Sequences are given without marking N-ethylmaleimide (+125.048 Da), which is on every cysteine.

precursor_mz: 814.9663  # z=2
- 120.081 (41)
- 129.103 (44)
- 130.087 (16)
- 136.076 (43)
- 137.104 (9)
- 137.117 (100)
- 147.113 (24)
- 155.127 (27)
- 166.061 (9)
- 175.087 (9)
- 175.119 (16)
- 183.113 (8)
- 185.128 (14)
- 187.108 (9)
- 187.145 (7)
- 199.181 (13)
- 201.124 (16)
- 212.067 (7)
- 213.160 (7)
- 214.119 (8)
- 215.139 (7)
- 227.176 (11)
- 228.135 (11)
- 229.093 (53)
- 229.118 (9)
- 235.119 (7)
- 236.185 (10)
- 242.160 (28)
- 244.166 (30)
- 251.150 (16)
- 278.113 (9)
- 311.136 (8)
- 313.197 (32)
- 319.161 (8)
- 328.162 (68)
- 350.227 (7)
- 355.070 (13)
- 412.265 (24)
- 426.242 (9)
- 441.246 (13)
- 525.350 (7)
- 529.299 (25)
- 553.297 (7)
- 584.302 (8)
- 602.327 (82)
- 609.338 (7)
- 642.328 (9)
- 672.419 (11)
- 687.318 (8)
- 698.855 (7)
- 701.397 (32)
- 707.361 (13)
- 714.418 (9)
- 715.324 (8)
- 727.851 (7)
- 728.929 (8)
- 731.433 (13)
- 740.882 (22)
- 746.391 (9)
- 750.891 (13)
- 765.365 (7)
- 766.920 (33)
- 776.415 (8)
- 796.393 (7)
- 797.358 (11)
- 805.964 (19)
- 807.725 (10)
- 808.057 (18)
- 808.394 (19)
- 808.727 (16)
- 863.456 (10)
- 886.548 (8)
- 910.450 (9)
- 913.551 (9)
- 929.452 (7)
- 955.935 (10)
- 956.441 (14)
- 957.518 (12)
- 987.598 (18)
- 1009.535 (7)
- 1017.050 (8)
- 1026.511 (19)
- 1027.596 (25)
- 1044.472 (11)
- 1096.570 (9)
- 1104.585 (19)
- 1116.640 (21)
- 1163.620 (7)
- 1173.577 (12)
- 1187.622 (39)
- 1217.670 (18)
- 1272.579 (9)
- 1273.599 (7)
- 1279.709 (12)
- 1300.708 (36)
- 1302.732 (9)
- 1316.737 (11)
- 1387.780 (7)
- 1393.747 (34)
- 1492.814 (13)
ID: K[+8.0142]VNYETTLFIVASK[+8.0142]
Assignment confidence: very strong
PTMs: a heavy SILAC label on K1 and a heavy SILAC label on K14
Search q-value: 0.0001
From protein: Glucose-6-phosphate isomerase (Pgi, P52029)
Position in protein: 202-215
Precursor neutral mass: 1627.918 Da
What each peak is:
mz,ion
137.117,y1-H2O
136.076,imm. Y
120.081,imm. F
1393.747,y12
313.197,y3
242.160,y2
155.127,y1
412.265,y4
1116.640,y10
805.964,precursor-H2O²⁺
1104.585,b9
987.598,y9
1217.670,b10
1492.814,y13
957.518,b8
1279.709,y11
672.419,y6
1316.737,b11
236.185,b2
886.548,y8
609.338,b10²⁺
350.227,b3
525.350,y5
1387.780,b12

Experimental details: Sample origin: Drosophila melanogaster. The sample: strain: S2R+; material: cells; silac mix: Hakai knockdown (heavy) vs lacZ control knockdown (light), forward. Peptides were generated by digestion with trypsin. Instrument: Q Exactive Plus (fragmentation by HCD).